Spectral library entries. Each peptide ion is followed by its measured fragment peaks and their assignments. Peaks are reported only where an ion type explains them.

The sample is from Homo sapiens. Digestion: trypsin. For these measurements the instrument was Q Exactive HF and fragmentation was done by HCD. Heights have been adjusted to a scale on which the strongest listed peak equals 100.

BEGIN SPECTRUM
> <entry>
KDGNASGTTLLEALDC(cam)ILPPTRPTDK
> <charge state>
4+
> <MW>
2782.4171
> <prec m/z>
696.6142
m/z | intensité | attribution
:-: | :-: | :-:
1297.691 | 3 | y11
1258.625 | 4 | b13
1058.546 | 5 | b11
1024.580 | 14 | y9
945.464 | 26 | b10
927.454 | 7 | b10-18
919.985 | 10 | y16^2
911.494 | 100 | y8
894.473 | 4 | y8-17
893.479 | 4 | y8-18
863.446 | 15 | y15^2
854.433 | 3 | y15-18^2
832.379 | 18 | b9
814.435 | 10 | y7
814.371 | 11 | b9-18
798.923 | 11 | y14^2
763.409 | 8 | y13^2
731.332 | 3 | b8
713.319 | 4 | b8-18
707.366 | 7 | y12^2 isotope
706.862 | 6 | y12^2
686.352 | 4 | b14^2
649.352 | 8 | y11^2
594.294 | 4 | b12^2
573.266 | 7 | b6
529.776 | 3 | b11^2
512.793 | 6 | y9^2
502.231 | 6 | int. LDC(cam)I
486.231 | 4 | b5
464.230 | 5 | b10-18^2
456.251 | 31 | y8^2
415.194 | 2 | b4
407.688 | 7 | b9-18^2
389.149 | 17 | int. LDC(cam)
314.171 | 5 | int. LEA
296.160 | 3 | int. PPT
276.065 | 9 | int. DC(cam)
274.123 | 6 | int. C(cam)I
246.127 | 4 | int. C(cam)I-28
243.134 | 8 | int. LE
227.175 | 5 | int. LL
215.139 | 6 | int. TL
211.144 | 2 | int. LP
199.181 | 6 | int. LL-28
187.144 | 3 | int. TL-28
185.128 | 3 | int. AL
183.149 | 6 | int. LP-28
157.133 | 3 | int. AL-28
147.113 | 12 | y1
133.043 | 5 | imm. C(cam)
130.086 | 6 | y1-17
129.102 | 27 | y1-18
END SPECTRUM
Certainty: 0.99

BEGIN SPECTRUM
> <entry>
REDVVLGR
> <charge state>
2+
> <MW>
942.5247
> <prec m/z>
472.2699
m/z | intensité | attribution
:-: | :-: | :-:
787.431 | 32 | y7
769.421 | 18 | b7
752.393 | 3 | b7-17
741.425 | 4 | a7
712.398 | 19 | b6
695.372 | 5 | b6-17
684.404 | 9 | a6
658.388 | 21 | y6
641.364 | 2 | y6-17
599.314 | 37 | b5
582.290 | 8 | b5-17
571.320 | 5 | a5
543.361 | 48 | y5
500.246 | 20 | b4
483.218 | 6 | b4-17
463.756 | 100 | precursor-17^2
463.265 | 7 | precursor-18^2
444.293 | 8 | y4
401.178 | 46 | b3
384.151 | 9 | b3-17
345.224 | 6 | y3
328.198 | 12 | y3-17
314.171 | 2 | int. DVV
286.151 | 5 | b2
269.125 | 4 | b2-17
232.141 | 6 | y2
215.114 | 20 | y2-17
215.102 | 2 | int. DV
199.144 | 2 | int. VV
175.119 | 41 | y1
171.112 | 2 | int. LG
158.092 | 23 | y1-17
157.108 | 10 | y1-18
END SPECTRUM
Certainty: 0.99